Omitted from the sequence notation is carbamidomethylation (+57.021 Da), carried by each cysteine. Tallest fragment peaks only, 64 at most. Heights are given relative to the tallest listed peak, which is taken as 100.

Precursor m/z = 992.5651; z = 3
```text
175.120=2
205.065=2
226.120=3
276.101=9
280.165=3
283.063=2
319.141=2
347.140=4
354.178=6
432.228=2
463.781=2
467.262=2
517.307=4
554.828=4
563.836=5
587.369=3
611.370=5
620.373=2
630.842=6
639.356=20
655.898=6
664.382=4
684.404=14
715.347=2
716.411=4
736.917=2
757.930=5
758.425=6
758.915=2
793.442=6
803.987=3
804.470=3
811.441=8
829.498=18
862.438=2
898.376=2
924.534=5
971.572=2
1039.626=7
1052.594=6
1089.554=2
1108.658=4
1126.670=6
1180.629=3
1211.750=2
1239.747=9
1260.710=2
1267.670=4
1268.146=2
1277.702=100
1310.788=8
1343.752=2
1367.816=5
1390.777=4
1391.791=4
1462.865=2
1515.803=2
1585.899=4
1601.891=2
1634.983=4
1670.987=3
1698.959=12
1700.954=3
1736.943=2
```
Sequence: ARVFIELPLSIAGM[+15.9949]AIPQQLFFSGVVR, probability 0.90
Bonds covered: 19 of 26
Taxon: Homo sapiens
Precursor neutral mass: 2974.673 Da
Residues whose order the peaks leave open: A1-I5, S23-V26
Assigned peaks:
1277.702,y11
639.356,y11^2
829.498,b7
684.404,b13^2
1698.959,b16
276.101,internal-AGM[+15.9949]
1239.747,b11
1310.788,b12
811.441,y7
1039.626,b9
793.442,b15^2
655.898,b12^2
1052.594,y9
630.842,y11-NH3^2
1126.670,b10
354.178,internal-PQQ
758.425,b14^2 iso1
611.370,b11-H2O^2
1367.816,b13
757.930,b14^2
924.534,y8
563.836,b10^2
1391.791,y12 iso1
664.382,y6
347.140,internal-AGM[+15.9949]A
554.828,b10-H2O^2
517.307,y5
1390.777,y12
716.411,b6
1108.658,b10-H2O
1585.899,b15
1180.629,y10
587.369,b5
226.120,internal-PQ
467.262,internal-IPQQ
1211.750,a11
620.373,b11^2
205.065,internal-GM[+15.9949]
1736.943,y16
175.120,y1
463.781,b8^2
1601.891,y15-CH4SO

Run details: Source organism: Homo sapiens. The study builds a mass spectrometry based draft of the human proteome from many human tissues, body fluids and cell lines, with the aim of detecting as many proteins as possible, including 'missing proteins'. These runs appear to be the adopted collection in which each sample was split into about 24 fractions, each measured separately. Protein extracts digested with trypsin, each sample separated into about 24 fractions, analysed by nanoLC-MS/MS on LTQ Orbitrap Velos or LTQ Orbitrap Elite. Enzyme used for proteolysis: trypsin. The peptide ions were fragmented by HCD.